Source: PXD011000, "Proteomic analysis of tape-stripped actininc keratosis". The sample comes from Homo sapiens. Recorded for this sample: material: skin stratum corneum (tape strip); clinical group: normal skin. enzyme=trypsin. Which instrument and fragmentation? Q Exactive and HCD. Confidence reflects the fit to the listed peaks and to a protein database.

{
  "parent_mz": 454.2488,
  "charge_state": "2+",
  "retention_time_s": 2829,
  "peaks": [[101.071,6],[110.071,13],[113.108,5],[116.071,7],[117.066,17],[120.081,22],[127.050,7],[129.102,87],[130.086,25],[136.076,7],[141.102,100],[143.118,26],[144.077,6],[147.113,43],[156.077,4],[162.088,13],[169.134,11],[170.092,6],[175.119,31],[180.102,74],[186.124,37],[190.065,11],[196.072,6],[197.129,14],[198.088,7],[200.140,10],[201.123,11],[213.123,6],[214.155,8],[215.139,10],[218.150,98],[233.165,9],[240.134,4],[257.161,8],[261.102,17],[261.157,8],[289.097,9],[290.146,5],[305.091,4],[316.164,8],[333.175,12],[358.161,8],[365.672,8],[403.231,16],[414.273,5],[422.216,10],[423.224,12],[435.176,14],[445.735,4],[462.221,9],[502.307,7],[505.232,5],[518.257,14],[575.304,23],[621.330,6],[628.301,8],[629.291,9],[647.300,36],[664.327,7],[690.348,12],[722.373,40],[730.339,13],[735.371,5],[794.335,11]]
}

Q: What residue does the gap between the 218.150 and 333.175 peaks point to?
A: Here the gap is 115.025, a match for aspartate (D) with its residue mass of 115.027.

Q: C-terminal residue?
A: Lysine, i.e. K.

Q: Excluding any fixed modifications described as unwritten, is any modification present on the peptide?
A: Yes, list carbamidomethylation on the N-terminus.

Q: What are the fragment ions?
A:
- y2, 218.150
- y1-H2O, 129.102
- y1, 147.113
- y6, 722.373
- b1, 186.124
- y1-NH3, 130.086
- y5, 575.304
- immonium F, 120.081
- y3, 333.175
- b5, 690.348
- y2-NH3, 201.123
- y2-H2O, 200.140
- y4, 462.221
- LED internal, 358.161
- b2-NH3, 316.164
- FLED internal, 505.232
- p-NH3^2+, 445.735

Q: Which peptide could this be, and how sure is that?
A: [Carbamidomethyl]-KFLEDAK, probable, 90%

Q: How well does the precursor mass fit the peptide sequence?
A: Theoretical m/z 454.2478; mass error +2.2 ppm.

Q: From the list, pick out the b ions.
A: b1 and b5.

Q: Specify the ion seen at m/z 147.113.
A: m/z 147.113: y1, the last residue (K), charge 1+.